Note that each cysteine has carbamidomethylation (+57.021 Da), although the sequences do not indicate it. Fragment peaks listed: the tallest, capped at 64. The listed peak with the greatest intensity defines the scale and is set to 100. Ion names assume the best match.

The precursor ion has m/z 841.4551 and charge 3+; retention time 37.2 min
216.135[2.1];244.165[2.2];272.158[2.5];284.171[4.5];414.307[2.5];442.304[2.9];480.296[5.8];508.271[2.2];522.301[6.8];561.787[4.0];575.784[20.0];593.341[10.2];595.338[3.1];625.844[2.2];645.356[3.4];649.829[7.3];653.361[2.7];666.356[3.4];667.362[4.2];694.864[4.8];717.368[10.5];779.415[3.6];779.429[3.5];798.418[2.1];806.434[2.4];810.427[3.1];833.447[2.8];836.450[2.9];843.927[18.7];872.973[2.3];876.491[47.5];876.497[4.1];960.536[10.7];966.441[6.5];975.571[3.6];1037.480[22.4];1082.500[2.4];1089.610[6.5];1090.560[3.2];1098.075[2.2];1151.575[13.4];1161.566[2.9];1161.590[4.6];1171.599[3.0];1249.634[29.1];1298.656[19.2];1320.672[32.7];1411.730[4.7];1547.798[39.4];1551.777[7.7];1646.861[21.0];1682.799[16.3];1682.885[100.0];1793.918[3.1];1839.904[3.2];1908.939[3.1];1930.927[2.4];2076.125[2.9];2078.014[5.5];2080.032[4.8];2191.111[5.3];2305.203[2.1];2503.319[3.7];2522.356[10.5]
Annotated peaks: y2 at 284.171; y4 at 480.296; y6 at 666.356; y7 at 779.429; y8 at 876.491; y9 at 975.571; y10 at 1089.610; b9 at 966.441; b10 at 1037.480; b11++ at 575.784; b12 at 1249.634; b13 at 1320.672; b14++ at 717.368; b15 at 1547.798; b16 at 1646.861; y11-NH3++ at 593.341; precursor at 2522.356
Candidates, best first:
1. LTAYHEGGHAIVALNVPLADPVHK, probability 0.99
PTMs: none
Molecular formula: C115H180N32O32
Calculated mass: 2521.3441 Da
Precursor error: -0.3 ppm
Matched intensity: 46%
Backbone bonds with an ion: 12 of 23
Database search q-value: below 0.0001
Observed mass: 2521.343 Da
Stretches of unproven order: L1-H9, A19-D20, P21-V22, H23-K24
Probably mixed in: ASIIHAGEVLFEGSPR, charge 2, m/z 841.95; its peaks: b3 at 272.158; b5 at 522.301; y11 at 1161.590; y12 at 1298.656; y13 at 1411.730

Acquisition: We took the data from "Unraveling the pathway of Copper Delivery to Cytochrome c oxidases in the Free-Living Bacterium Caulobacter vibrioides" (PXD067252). The sample material stems from Caulobacter vibrioides NA1000. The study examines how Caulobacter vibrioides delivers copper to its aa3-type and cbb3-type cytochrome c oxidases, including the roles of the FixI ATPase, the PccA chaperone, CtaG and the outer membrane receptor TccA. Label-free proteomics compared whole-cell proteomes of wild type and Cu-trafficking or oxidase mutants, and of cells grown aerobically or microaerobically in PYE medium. Sample details: strain: NA1000; material: whole cells. Proteolytic enzyme: trypsin. Spectra were acquired on timsTOF Pro.